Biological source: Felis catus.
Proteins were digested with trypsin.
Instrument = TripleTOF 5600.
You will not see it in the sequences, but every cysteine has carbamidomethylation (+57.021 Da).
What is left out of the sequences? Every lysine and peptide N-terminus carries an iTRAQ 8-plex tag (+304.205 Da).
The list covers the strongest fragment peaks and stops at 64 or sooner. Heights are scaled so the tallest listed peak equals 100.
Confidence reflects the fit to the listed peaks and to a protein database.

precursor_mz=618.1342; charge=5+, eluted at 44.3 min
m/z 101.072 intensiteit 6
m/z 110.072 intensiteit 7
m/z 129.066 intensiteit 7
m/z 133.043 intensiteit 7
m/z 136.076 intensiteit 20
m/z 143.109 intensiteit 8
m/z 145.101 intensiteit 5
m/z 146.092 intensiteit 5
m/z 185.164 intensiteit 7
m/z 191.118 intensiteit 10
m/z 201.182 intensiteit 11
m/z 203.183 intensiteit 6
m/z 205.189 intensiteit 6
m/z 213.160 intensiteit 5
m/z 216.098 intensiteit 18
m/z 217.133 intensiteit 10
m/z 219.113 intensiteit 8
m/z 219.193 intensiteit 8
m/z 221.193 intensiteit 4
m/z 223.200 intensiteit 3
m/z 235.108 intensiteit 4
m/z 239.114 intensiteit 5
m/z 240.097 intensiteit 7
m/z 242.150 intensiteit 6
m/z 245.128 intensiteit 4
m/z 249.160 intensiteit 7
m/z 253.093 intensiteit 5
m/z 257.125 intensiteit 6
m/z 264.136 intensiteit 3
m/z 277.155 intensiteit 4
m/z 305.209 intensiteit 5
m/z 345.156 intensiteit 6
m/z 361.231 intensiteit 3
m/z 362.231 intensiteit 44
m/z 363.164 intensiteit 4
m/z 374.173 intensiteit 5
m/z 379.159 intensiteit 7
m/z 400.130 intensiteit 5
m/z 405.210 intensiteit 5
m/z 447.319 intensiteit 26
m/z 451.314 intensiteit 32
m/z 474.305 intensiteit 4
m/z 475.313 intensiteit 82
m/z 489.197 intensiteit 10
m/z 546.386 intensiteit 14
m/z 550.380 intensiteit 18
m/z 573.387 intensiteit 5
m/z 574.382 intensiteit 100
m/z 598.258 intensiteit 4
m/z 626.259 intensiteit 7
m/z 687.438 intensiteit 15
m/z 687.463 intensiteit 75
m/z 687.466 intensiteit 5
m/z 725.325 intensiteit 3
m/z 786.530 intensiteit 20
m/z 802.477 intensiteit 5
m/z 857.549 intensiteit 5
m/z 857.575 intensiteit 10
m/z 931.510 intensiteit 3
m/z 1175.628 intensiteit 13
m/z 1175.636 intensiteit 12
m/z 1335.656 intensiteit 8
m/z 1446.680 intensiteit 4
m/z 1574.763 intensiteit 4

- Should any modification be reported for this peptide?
  No modification to report.

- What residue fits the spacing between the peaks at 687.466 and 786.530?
  The interval measures 99.064 and matches valine (V), residue mass 99.068.

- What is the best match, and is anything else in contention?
  GLVLVAFSQYLQQCPFEDHVK
ID confidence: 0.99

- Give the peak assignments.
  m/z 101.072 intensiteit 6 Imm-Q
m/z 110.072 intensiteit 7 Imm-H
m/z 129.066 intensiteit 7 ?
m/z 133.043 intensiteit 7 Imm-C(cam)
m/z 136.076 intensiteit 20 Imm-Y
m/z 143.109 intensiteit 8 ?
m/z 145.101 intensiteit 5 ?
m/z 146.092 intensiteit 5 ?
m/z 185.164 intensiteit 7 LV-28 internal
m/z 191.118 intensiteit 10 AF-28 internal
m/z 201.182 intensiteit 11 ?
m/z 203.183 intensiteit 6 ?
m/z 205.189 intensiteit 6 ?
m/z 213.160 intensiteit 5 LV internal
m/z 216.098 intensiteit 18 SQ internal
m/z 217.133 intensiteit 10 PF-28 internal
m/z 219.113 intensiteit 8 AF internal
m/z 219.193 intensiteit 8 ?
m/z 221.193 intensiteit 4 ?
m/z 223.200 intensiteit 3 ?
m/z 235.108 intensiteit 4 FS internal
m/z 239.114 intensiteit 5 ?
m/z 240.097 intensiteit 7 ?
m/z 242.150 intensiteit 6 LQ internal
m/z 245.128 intensiteit 4 PF internal
m/z 249.160 intensiteit 7 YL-28 internal
m/z 253.093 intensiteit 5 DH internal
m/z 257.125 intensiteit 6 ?
m/z 264.136 intensiteit 3 ?
m/z 277.155 intensiteit 4 YL internal
m/z 305.209 intensiteit 5 tag ion
m/z 345.156 intensiteit 6 FSQ-18 internal
m/z 361.231 intensiteit 3 ?
m/z 362.231 intensiteit 44 b1
m/z 363.164 intensiteit 4 FSQ internal
m/z 374.173 intensiteit 5 ?
m/z 379.159 intensiteit 7 SQY internal
m/z 400.130 intensiteit 5 ?
m/z 405.210 intensiteit 5 QYL internal
m/z 447.319 intensiteit 26 a2
m/z 451.314 intensiteit 32 y1
m/z 474.305 intensiteit 4 ?
m/z 475.313 intensiteit 82 b2
m/z 489.197 intensiteit 10 PFED internal
m/z 546.386 intensiteit 14 a3
m/z 550.380 intensiteit 18 y2
m/z 573.387 intensiteit 5 ?
m/z 574.382 intensiteit 100 b3
m/z 598.258 intensiteit 4 ?
m/z 626.259 intensiteit 7 ?
m/z 687.438 intensiteit 15 y3
m/z 687.463 intensiteit 75 ?
m/z 687.466 intensiteit 5 b4
m/z 725.325 intensiteit 3 ?
m/z 786.530 intensiteit 20 b5
m/z 802.477 intensiteit 5 y4
m/z 857.549 intensiteit 5 ?
m/z 857.575 intensiteit 10 b6
m/z 931.510 intensiteit 3 y5
m/z 1175.628 intensiteit 13 ?
m/z 1175.636 intensiteit 12 y7
m/z 1335.656 intensiteit 8 y8
m/z 1446.680 intensiteit 4 y9-17
m/z 1574.763 intensiteit 4 y10-17